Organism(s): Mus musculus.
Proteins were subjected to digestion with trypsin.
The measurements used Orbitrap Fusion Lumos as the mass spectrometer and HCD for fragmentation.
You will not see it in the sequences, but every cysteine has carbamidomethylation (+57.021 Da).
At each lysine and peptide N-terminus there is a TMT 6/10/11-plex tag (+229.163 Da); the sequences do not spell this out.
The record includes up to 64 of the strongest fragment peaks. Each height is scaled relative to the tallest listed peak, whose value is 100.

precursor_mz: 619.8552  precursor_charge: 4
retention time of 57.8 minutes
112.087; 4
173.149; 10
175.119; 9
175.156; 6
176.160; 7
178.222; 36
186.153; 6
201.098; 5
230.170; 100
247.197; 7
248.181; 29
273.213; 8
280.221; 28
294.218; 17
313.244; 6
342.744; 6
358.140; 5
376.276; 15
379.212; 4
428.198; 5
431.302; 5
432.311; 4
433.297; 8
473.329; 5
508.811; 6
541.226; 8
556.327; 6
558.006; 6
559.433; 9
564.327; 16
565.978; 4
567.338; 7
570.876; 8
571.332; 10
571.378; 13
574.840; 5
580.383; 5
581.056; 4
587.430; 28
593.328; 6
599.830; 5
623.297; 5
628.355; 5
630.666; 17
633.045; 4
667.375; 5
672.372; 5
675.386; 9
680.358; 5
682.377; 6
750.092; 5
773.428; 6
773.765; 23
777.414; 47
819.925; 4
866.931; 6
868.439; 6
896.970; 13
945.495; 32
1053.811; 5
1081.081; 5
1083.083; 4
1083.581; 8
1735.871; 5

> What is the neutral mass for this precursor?
With 1.00728 as the proton mass, (m/z − 1.00728) × 4 = 2475.392 Da.

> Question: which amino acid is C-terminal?
K, lysine.

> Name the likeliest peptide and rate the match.
KPPGSSDQSKPSCGK
ID confidence: secure

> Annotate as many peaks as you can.
376.276 [y1]; 433.297 [y2]; 593.328 [y3]; 680.358 [y4]; 777.414 [y5]; 675.386 [y8(2+)]; 819.925 [y11(2+)]; 896.970 [y13(2+)]; 945.495 [y14(2+)]; 630.666 [y14(3+)]; 587.430 [b1]; 294.218 [b1(2+)]; 342.744 [b2(2+)]; 564.327 [b7(2+)]; 628.355 [b8(2+)]; 567.338 [b10(3+)]; 559.433 [a1]; 541.226 [int PPGSSD]; 230.170 [intact tag]

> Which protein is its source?
DnaJ homolog subfamily B member 14 (Dnajb14, Q149L6), residues 65 to 79.

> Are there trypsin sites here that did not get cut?
There are none.

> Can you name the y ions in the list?
y1, y2, y3, y4, y5, y8, y11, y13 and y14.

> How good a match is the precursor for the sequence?
Referenced to the computed m/z of 619.8554, the error is -0.4 ppm.